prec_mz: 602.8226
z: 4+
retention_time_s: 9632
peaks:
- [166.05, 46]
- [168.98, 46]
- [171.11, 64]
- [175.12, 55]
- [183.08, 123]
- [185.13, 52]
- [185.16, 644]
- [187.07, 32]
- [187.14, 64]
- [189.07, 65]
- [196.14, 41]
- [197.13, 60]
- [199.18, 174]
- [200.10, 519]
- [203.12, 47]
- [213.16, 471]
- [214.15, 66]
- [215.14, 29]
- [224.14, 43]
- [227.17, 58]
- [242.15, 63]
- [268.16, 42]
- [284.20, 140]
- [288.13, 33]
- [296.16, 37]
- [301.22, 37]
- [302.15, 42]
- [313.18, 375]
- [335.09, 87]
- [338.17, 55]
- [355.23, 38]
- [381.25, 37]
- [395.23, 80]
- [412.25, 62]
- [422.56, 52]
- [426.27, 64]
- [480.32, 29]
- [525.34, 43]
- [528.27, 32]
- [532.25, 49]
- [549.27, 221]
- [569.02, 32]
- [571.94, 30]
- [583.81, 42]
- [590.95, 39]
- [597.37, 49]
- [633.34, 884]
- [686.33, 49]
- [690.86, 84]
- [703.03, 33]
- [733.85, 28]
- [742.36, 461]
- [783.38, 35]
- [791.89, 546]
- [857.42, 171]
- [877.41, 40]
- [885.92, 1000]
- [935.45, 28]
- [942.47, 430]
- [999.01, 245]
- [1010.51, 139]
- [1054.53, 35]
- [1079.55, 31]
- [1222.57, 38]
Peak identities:
175.12	y1 +R
549.27	y4 +PNY
686.33	y5 +H
1010.51	y8 +PQV
583.81	y9++ +R
633.34	y10++ +V
422.56	y10+++
690.86	y11++ +D
742.36	y12++ +C
791.89	y13++ +V
528.27	y13+++
857.42	y14++ +M
571.94	y14+++
885.92	y15++ +G
590.95	y15+++
942.47	y16++ +L
999.01	y17++ +L
213.16	b2 +VL
284.20	b3 +A
412.25	b4 +Q
525.34	b5 +L
532.25	y4-NH3
733.85	y12-NH3++
783.38	y13-NH3++
877.41	y15-NH3++
1054.53	y18-NH3++
395.23	b4-NH3
185.16	a2
171.11	internal LG
185.13	internal LA
189.07	internal GM
199.18	internal LL-CO
200.10	internal AQ
214.15	internal QL-CO
227.17	internal LL
242.15	internal QL
288.13	internal GMV
302.15	internal LGM
313.18	internal LAQ
355.23	internal QLL
426.27	internal LAQL
ID: VLAQLLGMVCDVRPQVHPNYR, very strong
Formula: C106H174N32O28S2
Calculated monoisotopic mass: 2407.2617 Da
Precursor error: -0.2 ppm
Bond coverage: 15 of 20
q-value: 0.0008
Protein's organism: Macaca mulatta

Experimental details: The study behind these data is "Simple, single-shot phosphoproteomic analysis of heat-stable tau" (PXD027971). The study covers Macaca mulatta and Rattus norvegicus. The sample: material: dorsolateral prefrontal cortex; time: 15.5 years of age; age group: young; extract: heat-stable fraction, total lysate (unenriched). Digest: trypsin. Measured on Q Exactive.